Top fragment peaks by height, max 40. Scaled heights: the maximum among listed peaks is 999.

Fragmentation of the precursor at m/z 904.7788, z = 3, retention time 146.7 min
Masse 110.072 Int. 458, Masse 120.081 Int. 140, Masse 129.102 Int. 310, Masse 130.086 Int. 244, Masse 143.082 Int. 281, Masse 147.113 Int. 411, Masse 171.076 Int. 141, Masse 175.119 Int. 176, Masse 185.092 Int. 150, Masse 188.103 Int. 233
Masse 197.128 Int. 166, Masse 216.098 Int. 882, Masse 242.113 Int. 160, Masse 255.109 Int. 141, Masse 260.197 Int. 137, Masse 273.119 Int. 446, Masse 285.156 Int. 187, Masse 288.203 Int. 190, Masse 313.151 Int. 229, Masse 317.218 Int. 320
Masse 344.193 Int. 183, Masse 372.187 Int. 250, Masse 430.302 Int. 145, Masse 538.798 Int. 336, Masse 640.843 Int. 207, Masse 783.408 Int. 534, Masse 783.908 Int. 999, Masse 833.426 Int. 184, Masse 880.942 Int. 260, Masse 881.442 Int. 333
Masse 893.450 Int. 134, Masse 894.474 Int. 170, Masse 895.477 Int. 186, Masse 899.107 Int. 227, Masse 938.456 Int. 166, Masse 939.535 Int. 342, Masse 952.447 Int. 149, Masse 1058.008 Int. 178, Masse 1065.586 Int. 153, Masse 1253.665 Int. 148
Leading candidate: NTGVQVTHN[+0.9840]HVEDGFHGAFSFLGLK (confidence 0.95)
PTMs: deamidation on N9 | Explained intensity: 61% | Backbone bonds with an ion: 12 of 24 | From protein: Arylacetamide deacetylase (AADAC, P22760) | Species: Homo sapiens | Measured neutral mass: 2711.315 Da | Stretches of unproven order: N1-T2, Q5-H8, H10-D13, G14-F15, G17-F21
Fragment annotation: 110.07 = imm(H), 120.08 = imm(F), 129.10 = y1-H2O, 130.09 = y1-NH3, 147.11 = y1, 188.10 = a2, 216.10 = b2, 255.11 = b3-H2O, 260.20 = y2, 273.12 = b3, 285.16 = int GVQ, 317.22 = y3, 344.19 = a4, 372.19 = b4, 430.30 = y4, 538.80 = y10^2+, 640.84 = y12^2+, 880.94 = y16^2+, 881.44 = y16^2+ 13C, 899.11 = parent-NH3^3+, 938.46 = y17^2+, 939.54 = y9, 952.45 = b9

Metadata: The sample is from Homo sapiens. Sample conditions: method: Q Exactive, LC-MS/MS. Cleaved with trypsin. Frag. method: HCD.